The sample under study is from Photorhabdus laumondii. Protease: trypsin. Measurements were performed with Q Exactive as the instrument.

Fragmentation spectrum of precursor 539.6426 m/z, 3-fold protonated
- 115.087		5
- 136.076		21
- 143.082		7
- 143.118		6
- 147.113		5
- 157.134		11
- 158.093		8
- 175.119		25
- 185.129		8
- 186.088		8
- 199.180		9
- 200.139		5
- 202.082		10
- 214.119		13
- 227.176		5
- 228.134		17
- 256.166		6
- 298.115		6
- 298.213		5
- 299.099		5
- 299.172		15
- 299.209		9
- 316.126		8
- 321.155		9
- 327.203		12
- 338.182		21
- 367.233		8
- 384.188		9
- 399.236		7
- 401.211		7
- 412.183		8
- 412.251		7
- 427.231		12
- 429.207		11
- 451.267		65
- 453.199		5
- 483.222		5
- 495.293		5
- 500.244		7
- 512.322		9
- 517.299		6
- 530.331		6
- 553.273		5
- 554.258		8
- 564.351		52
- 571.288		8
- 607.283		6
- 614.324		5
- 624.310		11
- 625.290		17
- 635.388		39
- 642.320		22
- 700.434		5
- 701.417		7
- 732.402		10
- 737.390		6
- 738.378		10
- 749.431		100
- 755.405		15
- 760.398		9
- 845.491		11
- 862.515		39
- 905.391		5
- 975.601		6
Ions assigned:
int AA-CO 115.087
immonium Y 136.076
int AA 143.082
int IA-CO 157.134
y(1)-NH3 158.093
y(1) 175.119
int IA 185.129
int NA 186.088
int II-CO 199.180
int NI-CO 200.139
b(3) 202.082
int AAA 214.119
int II 227.176
int NI 228.134
int IAA 256.166
b(4)-H2O 298.115
int AII 298.213
b(4)-NH3 299.099
int NIA 299.172
b(4) 316.126
y(2)-NH3 321.155
int IAAA 327.203
y(2) 338.182
a(5) 401.211
b(5)-NH3 412.183
int AIIN 412.251
b(5) 429.207
y(3) 451.267
b(6)-NH3 483.222
b(6) 500.244
b(7)-H2O 553.273
b(7)-NH3 554.258
y(4) 564.351
b(7) 571.288
a(8) 614.324
b(8)-H2O 624.310
b(8)-NH3 625.290
y(5) 635.388
b(8) 642.320
y(6)-NH3 732.402
b(9)-H2O 737.390
b(9)-NH3 738.378
y(6) 749.431
b(9) 755.405
y(7)-NH3 845.491
y(7) 862.515
y(8) 975.601
Putative IDs:
1. GGSNIAAAIINAILYR	0.99
Modifications: none
Formula: C72H121N21O21
Matched intensity: 86%
Bonds covered: 13 of 15
Precursor neutral mass: 1615.906 Da
Residues whose order the peaks leave open: G1-S3